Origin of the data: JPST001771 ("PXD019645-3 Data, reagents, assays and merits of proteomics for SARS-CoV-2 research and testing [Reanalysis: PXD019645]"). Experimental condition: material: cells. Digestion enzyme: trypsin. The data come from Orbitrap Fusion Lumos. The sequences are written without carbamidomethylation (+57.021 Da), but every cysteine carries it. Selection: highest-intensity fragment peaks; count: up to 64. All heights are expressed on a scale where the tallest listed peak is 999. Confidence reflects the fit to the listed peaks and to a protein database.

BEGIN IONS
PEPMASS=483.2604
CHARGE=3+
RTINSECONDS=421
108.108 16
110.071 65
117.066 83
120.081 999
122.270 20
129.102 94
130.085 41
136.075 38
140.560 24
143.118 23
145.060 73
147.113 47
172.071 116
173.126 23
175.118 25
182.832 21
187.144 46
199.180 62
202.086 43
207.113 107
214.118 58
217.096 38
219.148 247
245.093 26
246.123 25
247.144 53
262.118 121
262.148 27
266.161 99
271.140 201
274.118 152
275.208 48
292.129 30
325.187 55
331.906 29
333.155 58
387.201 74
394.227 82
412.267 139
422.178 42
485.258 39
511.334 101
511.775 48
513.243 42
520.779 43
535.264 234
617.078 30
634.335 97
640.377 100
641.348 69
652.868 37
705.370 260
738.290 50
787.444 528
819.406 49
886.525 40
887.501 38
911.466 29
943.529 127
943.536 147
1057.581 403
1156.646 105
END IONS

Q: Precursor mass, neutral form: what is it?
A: It comes to 1446.759 Da, via (m/z − 1.00728) × 3.

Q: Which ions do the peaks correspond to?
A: y1 (147.113), y2 (275.208), y3 (412.267), y4 (511.334), y5 (640.377), y6 (787.444), y6++ (394.227), y8 (943.536), y9 (1057.581), y10 (1156.646), b2 (145.060), b3 (292.129), y1-H2O (129.102), y1-NH3 (130.085), y9-NH3++ (520.779), b3-H2O (274.118), a2 (117.066), internal NG (172.071), internal VN (214.118), internal FV-CO (219.148), internal FV (247.144), internal HK (266.161), internal VNG (271.140), internal FEVH (513.243), immonium H (110.071), immonium F (120.081)

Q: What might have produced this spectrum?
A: GSFVNGVFEVHKK (confident)

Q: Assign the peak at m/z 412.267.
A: The peak at m/z 412.267 belongs to y3, i.e. the last 3 residues (HKK), charge 1+.

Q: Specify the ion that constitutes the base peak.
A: m/z 120.081: immonium F, the immonium ion of phenylalanine.

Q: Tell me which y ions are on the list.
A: y1, y2, y3, y4, y5, y6, y8, y9 and y10.

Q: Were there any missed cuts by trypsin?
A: 1: after K12.